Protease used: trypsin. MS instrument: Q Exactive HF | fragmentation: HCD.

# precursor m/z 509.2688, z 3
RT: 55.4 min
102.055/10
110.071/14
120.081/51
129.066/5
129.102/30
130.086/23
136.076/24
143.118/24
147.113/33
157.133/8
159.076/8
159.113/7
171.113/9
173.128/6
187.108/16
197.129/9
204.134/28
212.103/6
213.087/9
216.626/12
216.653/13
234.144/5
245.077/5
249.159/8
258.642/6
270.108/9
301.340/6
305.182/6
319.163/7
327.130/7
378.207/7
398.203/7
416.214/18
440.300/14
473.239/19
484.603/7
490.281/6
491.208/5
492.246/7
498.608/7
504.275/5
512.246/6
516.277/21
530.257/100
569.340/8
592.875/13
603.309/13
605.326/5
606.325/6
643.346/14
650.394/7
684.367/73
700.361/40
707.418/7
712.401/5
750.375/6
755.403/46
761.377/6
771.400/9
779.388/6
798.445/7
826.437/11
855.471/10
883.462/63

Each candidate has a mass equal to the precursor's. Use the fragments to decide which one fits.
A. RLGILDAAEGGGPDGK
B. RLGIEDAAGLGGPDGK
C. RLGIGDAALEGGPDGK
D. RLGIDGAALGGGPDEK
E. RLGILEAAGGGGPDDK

It is B, RLGIEDAAGLGGPDGK.

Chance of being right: 99%
Assignments:
ion	m/z
immonium E	102.055
AG internal	129.066
y1-H2O	129.102
y1-NH3	130.086
LG-CO internal	143.118
y1	147.113
LG internal	171.113
y2-NH3	187.108
y2	204.134
GGP internal	212.103
PD internal	213.087
ED internal	245.077
GPD internal	270.108
y3	319.163
GGPD internal	327.130
b7++	378.207
y4-H2O	398.203
y4	416.214
b4	440.300
y5	473.239
y6-H2O	512.246
y6	530.257
b5	569.340
y7	643.346
b6	684.367
y8	700.361
b7	755.403
y9	771.400
a8	798.445
b8	826.437
a9	855.471
b9	883.462